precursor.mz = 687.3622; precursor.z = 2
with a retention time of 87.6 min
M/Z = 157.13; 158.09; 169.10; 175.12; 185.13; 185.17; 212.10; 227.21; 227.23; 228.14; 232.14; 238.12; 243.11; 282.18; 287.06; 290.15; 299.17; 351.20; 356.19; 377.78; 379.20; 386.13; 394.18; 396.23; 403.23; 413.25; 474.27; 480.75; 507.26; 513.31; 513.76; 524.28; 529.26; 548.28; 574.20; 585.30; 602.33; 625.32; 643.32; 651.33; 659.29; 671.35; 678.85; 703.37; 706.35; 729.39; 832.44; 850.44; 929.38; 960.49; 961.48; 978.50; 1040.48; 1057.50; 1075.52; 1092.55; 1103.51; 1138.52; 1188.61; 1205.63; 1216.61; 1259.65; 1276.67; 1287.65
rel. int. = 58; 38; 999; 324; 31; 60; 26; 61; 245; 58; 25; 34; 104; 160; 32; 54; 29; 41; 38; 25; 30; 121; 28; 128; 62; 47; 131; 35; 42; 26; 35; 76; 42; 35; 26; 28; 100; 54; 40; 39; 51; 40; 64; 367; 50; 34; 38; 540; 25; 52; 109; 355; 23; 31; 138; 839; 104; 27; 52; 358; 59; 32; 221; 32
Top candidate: PAINQFTQALDR (99%)
PTMs: none | Molecular formula: C60H96N18O19 | Calculated monoisotopic mass: 1372.7099 Da | Mass error: -0.0 ppm | Intensity explained: 80% | Cleavages seen: 11 of 11 | From protein: 60S ribosomal protein L7a (rpl7a, Q6PBZ1) | Protein positions: 78-89 | Cleavage: one end was not made by the enzyme | Stretches of unproven order: none
Ion assignments: 157.13: internal AI-CO; 158.09: y1-NH3; 169.10: b2; 175.12: y1; 185.13: internal AI; 228.14: internal IN; 243.11: internal NQ; 282.18: b3; 290.15: y2; 299.17: internal AIN; 356.19: internal INQ; 379.20: b4-NH3; 396.23: b4; 403.23: y3; 474.27: y4; 480.75: y8-H2O 2+; 507.26: b5-NH3; 524.28: b5; 585.30: y5-NH3; 602.33: y5; 671.35: b6; 678.85: p-NH3 2+; 703.37: y6; 832.44: y7-H2O; 850.44: y7; 960.49: y8-H2O; 961.48: y8-NH3; 978.50: y8; 1075.52: y9-NH3; 1092.55: y9; 1188.61: y10-NH3; 1205.63: y10; 1259.65: y11-NH3; 1276.67: y11

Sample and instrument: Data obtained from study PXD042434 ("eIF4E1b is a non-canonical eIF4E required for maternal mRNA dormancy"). The sample material stems from Danio rerio. Protease used: trypsin. Ions fragmented via HCD.